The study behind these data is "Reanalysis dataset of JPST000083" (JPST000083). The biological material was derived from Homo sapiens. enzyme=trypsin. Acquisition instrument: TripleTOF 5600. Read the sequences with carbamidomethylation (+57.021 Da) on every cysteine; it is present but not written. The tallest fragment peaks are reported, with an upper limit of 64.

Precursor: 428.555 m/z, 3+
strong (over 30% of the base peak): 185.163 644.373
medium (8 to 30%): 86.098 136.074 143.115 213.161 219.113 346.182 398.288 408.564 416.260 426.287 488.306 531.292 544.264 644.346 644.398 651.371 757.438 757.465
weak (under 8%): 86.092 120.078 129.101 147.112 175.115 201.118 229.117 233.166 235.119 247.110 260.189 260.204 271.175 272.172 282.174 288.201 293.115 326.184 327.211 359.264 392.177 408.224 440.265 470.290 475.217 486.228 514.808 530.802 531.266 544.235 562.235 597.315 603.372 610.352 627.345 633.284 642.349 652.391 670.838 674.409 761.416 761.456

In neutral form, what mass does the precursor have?
1282.643 Da, calculated as (m/z − 1.00728) × 3.

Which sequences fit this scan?
1. M[Oxidation]VVESAYEVIK (99%)

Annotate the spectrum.
mz,ion
651.371,y5+
136.074,Imm-Y
488.306,y4+
86.098,Imm-L/I
346.182,b3+
219.113,a2+
147.112,y1+
359.264,y3+
475.217,b4+
247.110,b2+
633.284,b6+
392.177,internal-YEV
326.184,y5++
470.290,y4-H2O+
544.235,b5-H2O+
129.101,y1-H2O+

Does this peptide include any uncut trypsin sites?
None present.

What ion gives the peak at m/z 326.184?
The peak at m/z 326.184 is the ion y5++, which here means the last 5 residues (YEVIK), charge 2+.

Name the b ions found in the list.
b2, b3, b4 and b6.